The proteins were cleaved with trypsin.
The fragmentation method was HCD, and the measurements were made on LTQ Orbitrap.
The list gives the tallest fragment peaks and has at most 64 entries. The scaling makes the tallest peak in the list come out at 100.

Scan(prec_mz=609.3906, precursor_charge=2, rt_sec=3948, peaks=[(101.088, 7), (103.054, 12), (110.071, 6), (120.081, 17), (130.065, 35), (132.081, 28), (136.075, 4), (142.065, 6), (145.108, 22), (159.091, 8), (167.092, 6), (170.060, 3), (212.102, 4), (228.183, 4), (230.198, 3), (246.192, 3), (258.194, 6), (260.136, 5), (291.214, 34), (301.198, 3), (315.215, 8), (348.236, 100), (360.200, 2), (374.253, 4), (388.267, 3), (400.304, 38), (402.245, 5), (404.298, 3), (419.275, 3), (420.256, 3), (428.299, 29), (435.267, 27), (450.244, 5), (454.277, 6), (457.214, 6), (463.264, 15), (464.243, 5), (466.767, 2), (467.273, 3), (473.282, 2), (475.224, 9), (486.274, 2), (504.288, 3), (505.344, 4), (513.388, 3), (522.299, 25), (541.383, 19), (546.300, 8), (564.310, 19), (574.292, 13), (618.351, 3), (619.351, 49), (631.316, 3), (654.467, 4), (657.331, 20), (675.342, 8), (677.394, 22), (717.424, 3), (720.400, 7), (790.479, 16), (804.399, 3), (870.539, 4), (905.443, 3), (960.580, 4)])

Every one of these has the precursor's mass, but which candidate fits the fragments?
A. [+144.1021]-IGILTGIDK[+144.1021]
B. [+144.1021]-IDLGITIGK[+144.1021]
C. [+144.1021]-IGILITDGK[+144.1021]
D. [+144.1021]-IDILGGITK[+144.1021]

C - [+144.1021]-IGILITDGK[+144.1021]. Matches (b and y ions) = 8 for A, 5 for B, 13 for C and 4 for D.

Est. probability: 0.99
What each peak is: {"145.11": "tag ion", "230.20": "a1", "258.19": "b1", "291.21": "y1", "315.22": "b2", "348.24": "y2", "400.30": "a3", "428.30": "b3", "463.26": "y3", "513.39": "a4", "541.38": "b4", "546.30": "y4-H2O", "564.31": "y4", "654.47": "b5", "677.39": "y5", "790.48": "y6", "870.54": "b7", "960.58": "y8"}